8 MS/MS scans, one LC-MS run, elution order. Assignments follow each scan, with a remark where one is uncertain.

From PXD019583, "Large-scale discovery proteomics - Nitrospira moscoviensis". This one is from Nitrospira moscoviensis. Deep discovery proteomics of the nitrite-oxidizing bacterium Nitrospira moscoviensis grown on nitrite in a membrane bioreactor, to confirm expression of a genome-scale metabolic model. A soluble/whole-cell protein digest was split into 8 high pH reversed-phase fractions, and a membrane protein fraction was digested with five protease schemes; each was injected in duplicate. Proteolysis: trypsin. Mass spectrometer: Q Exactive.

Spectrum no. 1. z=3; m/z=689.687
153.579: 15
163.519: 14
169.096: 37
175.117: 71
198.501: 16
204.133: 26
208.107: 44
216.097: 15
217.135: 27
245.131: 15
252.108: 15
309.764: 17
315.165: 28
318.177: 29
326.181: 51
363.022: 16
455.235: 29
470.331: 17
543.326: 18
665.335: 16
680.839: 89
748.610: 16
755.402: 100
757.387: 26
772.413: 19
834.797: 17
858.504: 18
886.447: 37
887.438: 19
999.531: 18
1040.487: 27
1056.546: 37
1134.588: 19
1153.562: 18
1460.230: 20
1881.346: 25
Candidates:
* RSTVVPDMIGHTFAVHNGK at M+1: almost certain, 99%
Formula: C90H144N28O26S; Matched intensity: 31%; Backbone bonds with an ion: 9 of 18; Source protein: Small ribosomal subunit protein uS19 (rpsS, A0A0K2G9L0); Position in protein: 37-55; Neutral mass: 2066.039 Da (M+1 peak)
Fragment assignments: y2 (204.133); y3 (318.177); y4 (455.235); b5 (543.326); b7 (755.402); y7 (772.413); b8 (886.447); b9 (999.531); b10 (1056.546)

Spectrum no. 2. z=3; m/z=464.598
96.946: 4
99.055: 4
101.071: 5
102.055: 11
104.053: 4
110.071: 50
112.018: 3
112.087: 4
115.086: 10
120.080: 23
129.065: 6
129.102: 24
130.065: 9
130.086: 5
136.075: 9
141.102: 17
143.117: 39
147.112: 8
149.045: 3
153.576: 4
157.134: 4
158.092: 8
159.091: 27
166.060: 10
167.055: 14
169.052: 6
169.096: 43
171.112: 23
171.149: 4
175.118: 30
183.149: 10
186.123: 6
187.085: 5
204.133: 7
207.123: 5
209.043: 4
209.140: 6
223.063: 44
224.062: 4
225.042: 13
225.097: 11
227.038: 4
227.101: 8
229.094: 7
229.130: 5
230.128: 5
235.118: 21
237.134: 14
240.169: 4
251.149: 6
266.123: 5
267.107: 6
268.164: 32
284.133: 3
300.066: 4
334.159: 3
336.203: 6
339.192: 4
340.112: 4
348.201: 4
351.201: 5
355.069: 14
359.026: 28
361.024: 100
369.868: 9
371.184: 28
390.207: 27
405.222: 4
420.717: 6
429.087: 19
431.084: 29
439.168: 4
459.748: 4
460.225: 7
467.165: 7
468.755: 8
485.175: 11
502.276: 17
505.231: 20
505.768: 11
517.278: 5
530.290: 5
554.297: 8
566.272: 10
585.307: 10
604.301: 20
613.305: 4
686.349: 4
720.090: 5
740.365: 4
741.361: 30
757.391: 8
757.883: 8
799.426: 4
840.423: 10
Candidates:
* GLIPAVVHVDGSAR at M+1: almost certain, 99%
Formula: C61H103N19O18; Matched intensity: 31%; Backbone bonds with an ion: 9 of 13; Source protein: Carbamoyltransferase (NITMOv2_3683, A0A0K2GGI8); Position in protein: 487-500; Neutral mass: 1390.772 Da (M+1 peak)
Fragment assignments: imm H (110.071); imm R-NH3 (112.087); a2 (143.117); y1-NH3 (158.092); b2 (171.112); y1 (175.118); y2-NH3 (229.130); internal PAV (268.164); internal VVH (336.203); y11+++ (369.868); y7++ (371.184); y4 (390.207); y8++ (420.717); y5 (505.231); y10++ (505.768); y11++ (554.297); y6 (604.301); y7 (741.361); y8 (840.423)

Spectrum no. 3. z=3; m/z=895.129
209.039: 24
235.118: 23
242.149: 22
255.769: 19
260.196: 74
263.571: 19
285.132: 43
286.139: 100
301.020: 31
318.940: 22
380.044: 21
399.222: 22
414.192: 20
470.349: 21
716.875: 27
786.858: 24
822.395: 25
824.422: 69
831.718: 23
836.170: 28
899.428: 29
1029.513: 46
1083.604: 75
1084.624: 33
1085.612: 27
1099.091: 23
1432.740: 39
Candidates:
* GLDLQVVYHSHPHDPARPSVTDIK at M+2: about even, 60%
Neutral mass: 2682.365 Da (M+2 peak)
Fragment assignments: y2 (260.196); b3 (286.139); b4 (399.222); y13++ (716.875); y10 (1083.604); y13 (1432.740)

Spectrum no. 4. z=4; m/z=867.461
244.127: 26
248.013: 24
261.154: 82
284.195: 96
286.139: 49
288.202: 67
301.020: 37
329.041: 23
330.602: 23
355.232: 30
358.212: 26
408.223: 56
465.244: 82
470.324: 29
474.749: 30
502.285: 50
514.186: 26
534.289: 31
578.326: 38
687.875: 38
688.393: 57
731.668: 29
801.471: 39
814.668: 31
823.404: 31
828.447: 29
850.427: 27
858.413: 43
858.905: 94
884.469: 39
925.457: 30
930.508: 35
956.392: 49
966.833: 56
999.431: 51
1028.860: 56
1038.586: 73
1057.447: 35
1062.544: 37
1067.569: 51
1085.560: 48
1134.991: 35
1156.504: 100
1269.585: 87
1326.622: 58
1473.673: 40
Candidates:
* VLAVANTHTVQDLHEAHAIAHGLHEISLAELR at M+1: highly likely, 90%
Formula: C152H245N47O46; Matched intensity: 25%; Backbone bonds with an ion: 9 of 31; Source protein: Putative beta-phosphoglucomutase (NITMOv2_1428, A0A0K2GA83); Position in protein: 189-220; Neutral mass: 3465.815 Da (M+1 peak)
Fragment assignments: b3 (284.195); y2 (288.202); internal LAVA (355.232); y9++ (534.289); y12++ (687.875); y6 (688.393); y7 (801.471); b16++ (850.427); y8 (930.508); y26+++ (966.833); y9 (1067.569)

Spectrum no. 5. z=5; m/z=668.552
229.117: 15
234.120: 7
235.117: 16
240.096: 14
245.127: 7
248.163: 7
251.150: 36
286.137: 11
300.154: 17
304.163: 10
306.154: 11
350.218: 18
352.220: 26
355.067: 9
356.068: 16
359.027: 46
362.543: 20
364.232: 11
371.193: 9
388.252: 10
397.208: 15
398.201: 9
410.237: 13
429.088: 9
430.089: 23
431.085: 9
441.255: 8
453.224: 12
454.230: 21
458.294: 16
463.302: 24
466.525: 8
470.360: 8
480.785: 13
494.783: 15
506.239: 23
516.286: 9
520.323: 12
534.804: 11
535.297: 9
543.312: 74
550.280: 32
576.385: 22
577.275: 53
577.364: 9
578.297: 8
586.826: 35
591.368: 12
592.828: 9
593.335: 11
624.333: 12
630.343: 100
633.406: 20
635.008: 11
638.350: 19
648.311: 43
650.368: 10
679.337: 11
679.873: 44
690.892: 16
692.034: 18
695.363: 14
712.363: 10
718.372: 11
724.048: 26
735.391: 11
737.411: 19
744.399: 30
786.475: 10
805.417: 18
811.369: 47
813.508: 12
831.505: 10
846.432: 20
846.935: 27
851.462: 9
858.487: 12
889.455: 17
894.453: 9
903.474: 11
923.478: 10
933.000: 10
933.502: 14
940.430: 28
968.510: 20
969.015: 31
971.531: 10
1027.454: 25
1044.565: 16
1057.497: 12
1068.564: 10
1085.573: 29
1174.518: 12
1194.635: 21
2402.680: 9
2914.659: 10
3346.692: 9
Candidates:
* ALGPALDVADPFPHAYTLEVSSPGLDRPFKR at M+2: almost certain, 99%
Formula: C153H234N40O44; Matched intensity: 38%; Backbone bonds with an ion: 15 of 30; Source protein: Ribosome maturation factor RimP (yhbC, A0A0K2GJ05); Position in protein: 65-95; Neutral mass: 3337.724 Da (M+2 peak)
Fragment assignments: internal DVA (286.137); internal ALD (300.154); internal PHA (306.154); y5++ (352.220); y9+++ (362.543); internal VSSP (371.193); internal PALD (397.208); b5 (410.237); internal FPHA (453.224); y8++ (494.783); y9-NH3++ (534.804); y9++ (543.312); y10++ (586.826); y11++ (630.343); b7 (638.350); y12++ (679.873); y19+++ (724.048); y13-H2O++ (735.391); b8 (737.411); y13++ (744.399); y21+++ (805.417); y15++ (851.462); b10 (923.478); y16++ (933.000); y16++ 13C (933.502); y17++ (968.510); y17++ 13C (969.015); y8-NH3 (971.531); y19++ (1085.573)

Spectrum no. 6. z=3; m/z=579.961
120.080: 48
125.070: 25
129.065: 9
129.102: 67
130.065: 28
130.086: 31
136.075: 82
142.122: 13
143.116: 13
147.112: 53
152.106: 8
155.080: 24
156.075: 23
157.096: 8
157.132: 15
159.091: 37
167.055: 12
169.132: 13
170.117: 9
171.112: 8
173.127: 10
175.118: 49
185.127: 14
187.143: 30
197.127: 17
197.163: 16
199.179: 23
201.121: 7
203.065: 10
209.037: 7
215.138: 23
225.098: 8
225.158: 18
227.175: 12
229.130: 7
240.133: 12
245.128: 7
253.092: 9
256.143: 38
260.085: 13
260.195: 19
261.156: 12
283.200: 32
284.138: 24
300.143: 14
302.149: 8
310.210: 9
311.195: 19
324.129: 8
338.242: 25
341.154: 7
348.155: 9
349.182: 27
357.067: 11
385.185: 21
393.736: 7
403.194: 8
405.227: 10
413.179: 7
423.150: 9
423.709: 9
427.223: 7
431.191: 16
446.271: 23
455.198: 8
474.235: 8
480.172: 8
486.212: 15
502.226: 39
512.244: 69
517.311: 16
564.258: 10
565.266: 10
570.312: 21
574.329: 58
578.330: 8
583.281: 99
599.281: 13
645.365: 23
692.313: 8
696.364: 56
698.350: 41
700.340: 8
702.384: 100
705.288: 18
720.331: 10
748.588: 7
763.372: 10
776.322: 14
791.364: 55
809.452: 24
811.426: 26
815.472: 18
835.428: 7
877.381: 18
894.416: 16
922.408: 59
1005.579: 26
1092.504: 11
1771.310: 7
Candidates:
* DYRDVAAMLGAGASLAR at M+1: almost certain, 99%
Formula: C73H121N23O24S; Matched intensity: 26%; Backbone bonds with an ion: 10 of 16; Source protein: Nucleotidyl transferase AbiEii/AbiGii toxin family protein (NITMOv2_4336, A0A0K2GJ99); Position in protein: 141-157; Neutral mass: 1736.861 Da (M+1 peak)
Fragment assignments: imm Y (136.075); y1 (175.118); y2-NH3 (229.130); y4 (446.271); y5 (517.311); y6 (574.329); y7 (645.365); y8 (702.384); b6 (720.331); a7 (763.372); b7 (791.364); y16++ (811.426); y9 (815.472); a8 (894.416); b8 (922.408); b10 (1092.504)

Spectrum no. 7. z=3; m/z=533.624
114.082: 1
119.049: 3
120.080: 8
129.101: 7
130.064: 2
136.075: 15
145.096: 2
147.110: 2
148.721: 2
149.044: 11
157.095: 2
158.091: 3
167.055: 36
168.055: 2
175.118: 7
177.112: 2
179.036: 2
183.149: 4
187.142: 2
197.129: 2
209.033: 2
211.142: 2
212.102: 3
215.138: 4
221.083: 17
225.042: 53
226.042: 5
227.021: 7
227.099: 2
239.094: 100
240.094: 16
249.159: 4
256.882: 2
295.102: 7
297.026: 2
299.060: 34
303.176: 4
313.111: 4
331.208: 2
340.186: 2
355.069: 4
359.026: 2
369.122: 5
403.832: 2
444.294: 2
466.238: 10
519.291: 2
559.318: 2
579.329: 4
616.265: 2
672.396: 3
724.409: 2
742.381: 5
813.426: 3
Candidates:
* ELVQTLTAYLYGAR at M+1: more likely than not, 75%
Neutral mass: 1597.850 Da (M+1 peak)
Fragment assignments: imm Y (136.075); y1-NH3 (158.091); y1 (175.118); a2 (215.138); y3 (303.176); y4 (466.238); y5 (579.329); y6 (742.381); y7 (813.426)

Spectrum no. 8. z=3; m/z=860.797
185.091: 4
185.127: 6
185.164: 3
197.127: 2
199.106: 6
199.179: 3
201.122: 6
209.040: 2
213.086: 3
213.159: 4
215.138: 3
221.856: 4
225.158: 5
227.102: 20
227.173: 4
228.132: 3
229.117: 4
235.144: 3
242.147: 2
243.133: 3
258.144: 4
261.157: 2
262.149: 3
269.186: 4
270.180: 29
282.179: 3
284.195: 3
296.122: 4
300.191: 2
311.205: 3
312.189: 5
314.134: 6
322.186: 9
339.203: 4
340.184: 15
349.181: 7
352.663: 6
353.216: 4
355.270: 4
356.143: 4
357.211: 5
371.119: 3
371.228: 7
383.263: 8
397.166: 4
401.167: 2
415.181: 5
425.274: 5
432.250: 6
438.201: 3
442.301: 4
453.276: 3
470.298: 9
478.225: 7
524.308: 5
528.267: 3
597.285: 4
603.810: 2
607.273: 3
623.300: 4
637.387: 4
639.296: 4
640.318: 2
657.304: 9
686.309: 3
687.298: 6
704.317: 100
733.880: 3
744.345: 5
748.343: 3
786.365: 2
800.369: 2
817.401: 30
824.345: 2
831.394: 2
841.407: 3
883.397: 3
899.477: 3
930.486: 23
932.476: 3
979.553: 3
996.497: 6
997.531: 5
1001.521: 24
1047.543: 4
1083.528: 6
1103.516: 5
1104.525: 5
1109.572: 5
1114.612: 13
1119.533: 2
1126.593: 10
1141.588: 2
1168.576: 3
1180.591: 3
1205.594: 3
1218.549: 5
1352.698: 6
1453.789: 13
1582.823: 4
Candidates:
* AVVLSPSETIEPELLALLPEESSR at M+1: almost certain, 99%
Formula: C114H191N27O40; Matched intensity: 68%; Backbone bonds with an ion: 14 of 23; Source protein: Transcriptional regulatory protein ZraR (zraR, A0A0K2GGP2); Position in protein: 370-393; Neutral mass: 2579.369 Da (M+1 peak)
Fragment assignments: internal SP (185.091); internal LA (185.127); internal VL-CO (185.164); internal TI-H2O (197.127); internal EP-CO (199.106); internal LL-CO (199.179); internal LS (201.122); internal VL (213.159); internal TI (215.138); internal EP (227.102); internal LL (227.173); internal IE (243.133); y2 (262.149); b3 (270.180); internal VLS-H2O (282.179); internal PSE-H2O (296.122); internal VLS (300.191); internal PSE (314.134); internal IEP (340.184); y3 (349.181); y6++ (352.663); a4 (355.270); internal EPE (356.143); b4 (383.263); internal SPSE (401.167); internal PSET (415.181); a5 (442.301); b5 (470.298); y4 (478.225); internal PELLA (524.308); internal PSETI (528.267); internal PELLAL (637.387); internal PSETIE (657.304); y6-H2O (686.309); y6-NH3 (687.298); y6 (704.317); y7-NH3 (800.369); y7 (817.401); y8 (930.486); y9 (1001.521); y10 (1114.612); b11 (1126.593); b13 (1352.698); y13 (1453.789); y14 (1582.823)